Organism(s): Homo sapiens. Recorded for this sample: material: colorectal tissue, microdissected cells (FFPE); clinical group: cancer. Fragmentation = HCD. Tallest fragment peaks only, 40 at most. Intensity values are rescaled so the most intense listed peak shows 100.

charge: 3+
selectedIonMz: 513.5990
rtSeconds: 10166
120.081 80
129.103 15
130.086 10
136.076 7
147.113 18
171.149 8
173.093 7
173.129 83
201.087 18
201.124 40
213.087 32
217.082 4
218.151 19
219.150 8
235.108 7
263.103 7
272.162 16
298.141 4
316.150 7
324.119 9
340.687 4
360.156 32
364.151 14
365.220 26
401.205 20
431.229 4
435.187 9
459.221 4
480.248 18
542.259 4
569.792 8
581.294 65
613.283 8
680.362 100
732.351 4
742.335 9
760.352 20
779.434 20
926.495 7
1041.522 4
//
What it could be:
- SLAEPDFVVTDFAK (confident)
Monoisotopic mass: 1537.7664 Da | Error: +5.7 ppm | Protein's organism: Homo sapiens | Residues the ladder does not order: S1-L2
Assigned peaks: 120.08: Imm-F | 129.10: y1-H2O | 130.09: y1-NH3 | 147.11: y1 | 173.09: internal AE-CO | 173.13: a2 | 201.09: internal AE | 201.12: b2 | 213.09: internal PD | 217.08: internal TD | 218.15: y2 | 235.11: internal DF-CO | 263.10: internal DF | 272.16: b3 | 298.14: internal AEP | 316.15: internal VTD | 340.69: y6++ | 360.16: internal PDF | 364.15: internal TDF | 365.22: y3 | 401.21: b4 | 435.19: internal TDFA | 480.25: y4 | 569.79: y10++ | 581.29: y5 | 613.28: b6 | 680.36: y6 | 742.34: b7-H2O | 760.35: b7 | 779.43: y7 | 926.50: y8 | 1041.52: y9